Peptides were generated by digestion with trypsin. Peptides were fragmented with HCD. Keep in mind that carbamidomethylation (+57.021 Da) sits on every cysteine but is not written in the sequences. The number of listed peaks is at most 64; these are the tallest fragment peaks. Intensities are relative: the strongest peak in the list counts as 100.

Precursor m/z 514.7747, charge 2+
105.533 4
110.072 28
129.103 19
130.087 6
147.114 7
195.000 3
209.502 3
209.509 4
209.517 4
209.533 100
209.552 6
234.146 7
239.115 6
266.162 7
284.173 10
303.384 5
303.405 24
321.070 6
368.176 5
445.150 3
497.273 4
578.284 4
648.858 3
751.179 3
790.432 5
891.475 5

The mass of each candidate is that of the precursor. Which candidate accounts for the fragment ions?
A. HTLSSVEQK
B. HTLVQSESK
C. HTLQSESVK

It is B, HTLVQSESK.

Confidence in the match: 99%
Fragment matches: [(110.072, "immonium H"), (129.103, "y1-H2O"), (130.087, "y1-NH3"), (147.114, "y1"), (234.146, "y2"), (239.115, "b2"), (578.284, "y5"), (790.432, "y7"), (891.475, "y8")]